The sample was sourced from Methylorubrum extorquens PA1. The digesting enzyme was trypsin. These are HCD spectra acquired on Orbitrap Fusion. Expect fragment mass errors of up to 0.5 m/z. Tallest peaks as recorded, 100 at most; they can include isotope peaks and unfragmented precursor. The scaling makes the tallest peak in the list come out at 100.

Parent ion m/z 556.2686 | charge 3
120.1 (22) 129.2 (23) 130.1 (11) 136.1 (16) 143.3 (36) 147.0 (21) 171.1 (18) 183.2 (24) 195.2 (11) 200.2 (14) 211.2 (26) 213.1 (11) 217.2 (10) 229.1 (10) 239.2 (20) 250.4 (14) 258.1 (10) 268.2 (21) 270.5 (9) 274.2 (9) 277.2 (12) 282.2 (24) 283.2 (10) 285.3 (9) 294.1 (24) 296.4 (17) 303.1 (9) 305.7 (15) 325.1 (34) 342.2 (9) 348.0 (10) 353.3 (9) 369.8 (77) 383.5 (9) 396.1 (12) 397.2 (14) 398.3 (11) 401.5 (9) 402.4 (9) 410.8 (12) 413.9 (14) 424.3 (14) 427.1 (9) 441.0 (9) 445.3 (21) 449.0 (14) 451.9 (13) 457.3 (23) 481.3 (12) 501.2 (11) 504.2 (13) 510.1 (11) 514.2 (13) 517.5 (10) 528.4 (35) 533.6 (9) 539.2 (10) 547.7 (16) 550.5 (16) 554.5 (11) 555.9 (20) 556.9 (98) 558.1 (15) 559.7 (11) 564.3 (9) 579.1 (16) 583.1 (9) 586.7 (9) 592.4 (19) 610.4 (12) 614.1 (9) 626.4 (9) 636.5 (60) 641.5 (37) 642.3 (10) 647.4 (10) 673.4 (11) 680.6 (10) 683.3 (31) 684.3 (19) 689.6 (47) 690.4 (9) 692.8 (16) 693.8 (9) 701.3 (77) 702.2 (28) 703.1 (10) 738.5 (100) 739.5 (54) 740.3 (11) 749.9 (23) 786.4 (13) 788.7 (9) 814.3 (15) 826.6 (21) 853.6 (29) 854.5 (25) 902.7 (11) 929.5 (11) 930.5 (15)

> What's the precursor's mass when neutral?
Computed: 1665.784 Da. Method: (m/z − 1.00728) × 3.

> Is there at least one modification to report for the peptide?
Yes, the peptide bears carbamidomethylation on C5.

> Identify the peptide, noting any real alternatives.
1. THGTC[+57.0215]SGLDPLAYFK (confidence 99%)

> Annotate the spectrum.
  147.0 y1
  294.1 y2
  457.3 y3
  528.4 y4
  641.5 y5
  738.5 y6
  369.8 y6^2
  853.6 y7
  239.2 b2
  397.2 b4
  701.3 b7
  814.3 b8
  929.5 b9
  539.2 b5-H2O
  268.2 a3
  120.1 immonium F
  136.1 immonium Y
  642.3 y5+i
  702.2 b7+i
  739.5 y6+i

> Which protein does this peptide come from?
Ribonuclease T2 (KEC54_04595, A0AAX3WK43), residues 120 to 134 (shared; other genes: 1).

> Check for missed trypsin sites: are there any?
It has none.